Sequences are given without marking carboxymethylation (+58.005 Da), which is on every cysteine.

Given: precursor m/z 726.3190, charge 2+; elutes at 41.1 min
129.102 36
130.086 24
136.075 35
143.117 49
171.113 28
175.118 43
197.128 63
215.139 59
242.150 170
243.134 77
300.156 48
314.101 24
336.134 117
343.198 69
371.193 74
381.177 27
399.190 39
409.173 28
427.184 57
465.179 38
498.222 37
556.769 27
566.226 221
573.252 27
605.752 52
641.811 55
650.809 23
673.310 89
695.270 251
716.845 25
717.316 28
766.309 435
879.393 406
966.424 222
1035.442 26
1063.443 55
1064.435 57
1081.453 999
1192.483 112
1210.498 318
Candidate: AGLES[Formyl]SLAETECR
P(correct): 0.90
Next best: none
Elemental formula: C57H94N16O26S
Precursor mass error: -0.8 ppm
Explained intensity: 87%
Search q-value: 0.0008
Peak assignments:
  143.117 int(GL-CO)
  171.113 int(GL)
  175.118 y1
  215.139 int(LE-CO)
  242.150 b3
  243.134 int(LE)
  300.156 int(GLE)
  336.134 y2
  343.198 a4
  371.193 b4
  465.179 y3
  566.226 y4
  573.252 b6
  605.752 y10²⁺
  695.270 y5
  717.316 precursor-H2O²⁺
  766.309 y6
  879.393 y7
  966.424 y8
  1063.443 y9-H2O
  1064.435 y9-NH3
  1081.453 y9
  1192.483 y10-H2O
  1210.498 y10

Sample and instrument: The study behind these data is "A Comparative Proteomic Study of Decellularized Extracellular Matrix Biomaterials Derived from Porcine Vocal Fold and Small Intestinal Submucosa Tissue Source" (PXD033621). The specimen is from Sus scrofa. Sample details: material: vocal fold; treatment: decellularized. The protease used was trypsin. Note that the instrument was Orbitrap Fusion.